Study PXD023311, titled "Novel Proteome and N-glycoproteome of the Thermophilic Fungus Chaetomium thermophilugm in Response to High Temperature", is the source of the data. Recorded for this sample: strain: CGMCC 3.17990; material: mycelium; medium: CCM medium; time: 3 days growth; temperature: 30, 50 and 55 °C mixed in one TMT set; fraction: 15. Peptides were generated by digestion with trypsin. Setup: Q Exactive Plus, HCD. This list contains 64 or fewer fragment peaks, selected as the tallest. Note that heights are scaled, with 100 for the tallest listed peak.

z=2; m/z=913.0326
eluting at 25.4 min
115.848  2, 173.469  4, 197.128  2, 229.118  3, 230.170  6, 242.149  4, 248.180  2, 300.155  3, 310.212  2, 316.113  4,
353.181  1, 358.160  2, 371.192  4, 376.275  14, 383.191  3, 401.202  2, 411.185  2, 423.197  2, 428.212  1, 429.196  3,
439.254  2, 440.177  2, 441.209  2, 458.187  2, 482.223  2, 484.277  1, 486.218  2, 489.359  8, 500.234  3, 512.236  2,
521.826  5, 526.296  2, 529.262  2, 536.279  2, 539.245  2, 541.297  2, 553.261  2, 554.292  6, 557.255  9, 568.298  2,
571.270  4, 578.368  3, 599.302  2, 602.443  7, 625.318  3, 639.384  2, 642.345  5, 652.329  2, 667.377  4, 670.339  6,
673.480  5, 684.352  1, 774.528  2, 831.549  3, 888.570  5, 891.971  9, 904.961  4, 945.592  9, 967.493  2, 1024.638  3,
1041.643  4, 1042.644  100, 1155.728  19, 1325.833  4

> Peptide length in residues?
Length: 17 residues.

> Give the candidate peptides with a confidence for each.
AAVEEGILPGGGTALIK(tmt) [99%]

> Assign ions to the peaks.
int VE at 229.118; tag ion at 230.170; b3 at 242.149; int AVE at 300.155; int EEG at 316.113; b4-H2O at 353.181; int VEE at 358.160; b4 at 371.192; y1 at 376.275; int AVEE at 429.196; int PGGGTA at 441.209; b5-H2O at 482.223; y2 at 489.359; b5 at 500.234; y9²⁺ at 521.826; a6 at 529.262; b6-H2O at 539.245; b6 at 557.255; y10²⁺ at 578.368; y3 at 602.443; a7 at 642.345; b7-H2O at 652.329; b7 at 670.339; y4 at 673.480; y5 at 774.528; y6 at 831.549; y7 at 888.570; y8 at 945.592; y9-H2O at 1024.638; y9 at 1042.644; y10 at 1155.728; y12 at 1325.833

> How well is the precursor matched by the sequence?
Error in ppm: -2.9 (calculated m/z 913.0353).

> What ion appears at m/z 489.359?
That's y2 at m/z 489.359, in other words the last 2 residues (IK), charge 1+.

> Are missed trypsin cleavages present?
None present.